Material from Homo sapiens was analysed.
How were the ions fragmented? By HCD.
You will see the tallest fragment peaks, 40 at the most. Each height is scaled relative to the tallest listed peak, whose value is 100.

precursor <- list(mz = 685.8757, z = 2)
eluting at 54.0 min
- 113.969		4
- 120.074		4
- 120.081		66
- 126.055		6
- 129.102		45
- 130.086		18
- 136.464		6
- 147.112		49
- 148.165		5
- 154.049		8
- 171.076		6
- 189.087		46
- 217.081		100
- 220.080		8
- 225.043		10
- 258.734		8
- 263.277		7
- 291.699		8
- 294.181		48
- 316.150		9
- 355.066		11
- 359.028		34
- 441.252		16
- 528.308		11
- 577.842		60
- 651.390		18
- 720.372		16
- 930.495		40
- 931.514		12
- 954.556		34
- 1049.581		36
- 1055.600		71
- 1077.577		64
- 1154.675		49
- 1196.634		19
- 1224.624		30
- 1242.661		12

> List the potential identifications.
SEVTFRPLFFK (confidence 99%)

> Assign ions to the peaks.
147.112: y1
294.181: y2
441.252: y3
651.390: y5
954.556: y7
1055.600: y8
528.308: y8^2+
1154.675: y9
577.842: y9^2+
217.081: b2
316.150: b3
720.372: b6
930.495: b8
1077.577: b9
1224.624: b10
129.102: y1-H2O
130.086: y1-NH3
189.087: a2
1049.581: a9
120.081: Imm-F

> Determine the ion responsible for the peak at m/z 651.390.
That peak, m/z 651.390, is y5: the last 5 residues (PLFFK), charge 1+.